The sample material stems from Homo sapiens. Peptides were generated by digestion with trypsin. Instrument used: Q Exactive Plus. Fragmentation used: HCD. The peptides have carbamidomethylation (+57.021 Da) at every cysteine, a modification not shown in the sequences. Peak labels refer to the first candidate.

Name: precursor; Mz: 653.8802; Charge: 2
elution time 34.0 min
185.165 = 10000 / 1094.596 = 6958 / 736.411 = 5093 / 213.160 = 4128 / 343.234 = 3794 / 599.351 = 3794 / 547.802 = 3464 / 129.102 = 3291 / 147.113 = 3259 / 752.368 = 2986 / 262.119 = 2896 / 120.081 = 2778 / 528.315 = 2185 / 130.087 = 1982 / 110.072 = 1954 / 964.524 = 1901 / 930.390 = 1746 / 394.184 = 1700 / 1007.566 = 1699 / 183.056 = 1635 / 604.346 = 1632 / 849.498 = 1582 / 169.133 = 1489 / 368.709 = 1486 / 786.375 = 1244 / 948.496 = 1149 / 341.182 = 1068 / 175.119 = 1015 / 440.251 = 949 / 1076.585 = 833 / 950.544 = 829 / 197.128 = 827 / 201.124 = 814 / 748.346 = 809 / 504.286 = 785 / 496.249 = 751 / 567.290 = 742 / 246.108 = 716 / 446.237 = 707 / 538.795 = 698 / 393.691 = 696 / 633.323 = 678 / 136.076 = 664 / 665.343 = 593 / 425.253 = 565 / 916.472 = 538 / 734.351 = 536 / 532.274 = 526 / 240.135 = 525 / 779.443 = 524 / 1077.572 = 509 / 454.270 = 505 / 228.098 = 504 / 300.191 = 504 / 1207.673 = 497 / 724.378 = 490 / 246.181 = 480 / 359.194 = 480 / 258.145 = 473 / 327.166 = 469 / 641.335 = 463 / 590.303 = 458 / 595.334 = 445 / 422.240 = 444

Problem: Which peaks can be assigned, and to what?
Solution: 147.113 y1 +K | 246.181 y2 +V | 343.234 y3 +P | 528.315 y5 +GQ | 599.351 y6 +A | 736.411 y7 +H | 368.709 y7++ | 849.498 y8 +I | 425.253 y8++ | 950.544 y9 +T | 1007.566 y10 +G | 504.286 y10++ | 1094.596 y11 +S | 547.802 y11++ | 1207.673 y12 +L | 604.346 y12++ | 213.160 b2 +VL | 300.191 b3 +S | 779.443 b8 | 964.524 b10 +GQ | 129.102 y1-H2O | 130.087 y1-NH3 | 454.270 y4-NH3 | 1076.585 y11-H2O | 1077.572 y11-NH3 | 538.795 y11-H2O++ | 595.334 y12-H2O++ | 440.251 b5-H2O | 185.165 a2 | 169.133 internal-PV-CO | 197.128 internal-PV | 201.124 internal-LS | 228.098 internal-SGT-H2O | 240.135 internal-LSG-H2O | 246.108 internal-SGT | 258.145 internal-LSG | 359.194 internal-LSGT | 394.184 internal-HAGQ | 110.072 immonium H

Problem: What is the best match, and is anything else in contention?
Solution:
1. VLSGTIHAGQPVK - 0.99